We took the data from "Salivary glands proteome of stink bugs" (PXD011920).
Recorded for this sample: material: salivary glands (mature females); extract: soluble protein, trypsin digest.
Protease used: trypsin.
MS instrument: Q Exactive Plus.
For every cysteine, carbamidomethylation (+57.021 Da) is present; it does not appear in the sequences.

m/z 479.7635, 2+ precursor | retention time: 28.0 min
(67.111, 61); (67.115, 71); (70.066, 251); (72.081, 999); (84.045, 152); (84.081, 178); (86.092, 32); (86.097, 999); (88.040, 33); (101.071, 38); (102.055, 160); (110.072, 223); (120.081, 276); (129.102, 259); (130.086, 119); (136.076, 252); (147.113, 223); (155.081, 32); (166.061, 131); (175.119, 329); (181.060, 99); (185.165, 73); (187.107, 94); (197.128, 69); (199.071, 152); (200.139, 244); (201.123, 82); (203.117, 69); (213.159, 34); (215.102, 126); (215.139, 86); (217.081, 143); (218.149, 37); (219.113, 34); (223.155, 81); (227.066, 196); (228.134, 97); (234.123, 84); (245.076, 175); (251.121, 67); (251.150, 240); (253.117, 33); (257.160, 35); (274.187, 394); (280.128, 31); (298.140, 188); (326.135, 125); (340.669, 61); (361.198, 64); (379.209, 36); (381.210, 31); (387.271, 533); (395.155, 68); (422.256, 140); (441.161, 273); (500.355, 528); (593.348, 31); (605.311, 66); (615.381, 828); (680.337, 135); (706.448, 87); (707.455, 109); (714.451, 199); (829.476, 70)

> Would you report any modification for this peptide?
No, there is none to report.

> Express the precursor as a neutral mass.
Evaluating 2 × (m/z − 1.00728) gives 957.512 Da.

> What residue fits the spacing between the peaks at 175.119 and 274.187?
Observed difference: 99.068. Matching residue: valine (V). Residue mass: 99.068.

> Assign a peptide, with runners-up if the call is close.
EDVDLIVR
P(correct): 0.99

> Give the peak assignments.
y1 175.119, y2 274.187, y3 387.271, y4 500.355, y5 615.381, y6 714.451, y7 829.476, b2 245.076, y2-NH3 257.160, b2-H2O 227.066, b3-H2O 326.135, b4-H2O 441.161, a1 102.055, a2 217.081, IV-CO internal 185.165, DV-CO internal 187.107, IV internal 213.159, DV internal 215.102, V immonium 72.081, E-H2O immonium 84.045, L/I immonium 86.097, D immonium 88.040